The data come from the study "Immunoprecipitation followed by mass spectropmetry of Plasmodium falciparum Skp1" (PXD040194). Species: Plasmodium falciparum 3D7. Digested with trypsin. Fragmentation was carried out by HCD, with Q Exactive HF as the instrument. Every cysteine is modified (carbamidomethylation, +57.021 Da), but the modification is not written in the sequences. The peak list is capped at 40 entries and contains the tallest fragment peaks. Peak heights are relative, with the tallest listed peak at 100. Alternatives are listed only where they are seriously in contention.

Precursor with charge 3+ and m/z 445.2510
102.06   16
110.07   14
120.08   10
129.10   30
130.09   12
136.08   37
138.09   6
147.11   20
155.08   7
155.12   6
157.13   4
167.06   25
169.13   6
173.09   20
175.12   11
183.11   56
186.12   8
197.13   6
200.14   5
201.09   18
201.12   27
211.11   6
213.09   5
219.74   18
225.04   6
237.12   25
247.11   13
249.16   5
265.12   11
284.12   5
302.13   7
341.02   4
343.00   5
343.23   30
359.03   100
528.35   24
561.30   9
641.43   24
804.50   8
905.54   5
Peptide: EVAETYLGKPVK
Probability: 99%
PTMs: none
Chemical formula: C61H100N14O19
Precursor mass error: +1.7 ppm
Cleavages seen: 6 of 11
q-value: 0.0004
Taxon: Plasmodium falciparum
Precursor neutral mass: 1332.731 Da
Order not fixed by the main ion series: E1-E4, G8-K9, P10-V11
Ion assignments:
- a1, 102.06
- y1-H2O, 129.10
- y1-NH3, 130.09
- Y immonium, 136.08
- y1, 147.11
- a2, 201.12
- b2-H2O, 211.11
- int(AET-H2O), 284.12
- int(AET), 302.13
- y3, 343.23
- y5, 528.35
- y6, 641.43
- y7, 804.50
- y8, 905.54